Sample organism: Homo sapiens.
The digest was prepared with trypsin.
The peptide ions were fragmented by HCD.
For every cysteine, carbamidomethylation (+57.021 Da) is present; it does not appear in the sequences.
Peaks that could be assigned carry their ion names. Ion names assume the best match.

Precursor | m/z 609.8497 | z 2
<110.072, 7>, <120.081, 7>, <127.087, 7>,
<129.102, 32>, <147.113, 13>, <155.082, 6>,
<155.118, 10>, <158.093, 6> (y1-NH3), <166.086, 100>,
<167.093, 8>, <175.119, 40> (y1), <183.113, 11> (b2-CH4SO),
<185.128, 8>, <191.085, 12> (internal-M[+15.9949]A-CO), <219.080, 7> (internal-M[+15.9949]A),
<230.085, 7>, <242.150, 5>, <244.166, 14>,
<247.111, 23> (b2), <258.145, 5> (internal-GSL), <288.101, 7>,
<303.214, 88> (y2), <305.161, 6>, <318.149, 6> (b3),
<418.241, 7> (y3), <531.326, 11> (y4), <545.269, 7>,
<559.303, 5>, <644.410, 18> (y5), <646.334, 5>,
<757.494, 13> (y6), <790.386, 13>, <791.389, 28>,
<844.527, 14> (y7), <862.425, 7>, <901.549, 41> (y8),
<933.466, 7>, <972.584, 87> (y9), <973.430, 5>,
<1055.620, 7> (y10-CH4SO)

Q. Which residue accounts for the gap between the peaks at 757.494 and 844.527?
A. That is a gap of 87.033, so it matches serine (S) (residue mass 87.032).

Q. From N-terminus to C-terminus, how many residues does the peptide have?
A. The peptide is 11 residues long.

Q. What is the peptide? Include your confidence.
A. VM[+15.9949]AGSLLLDKR [very strong]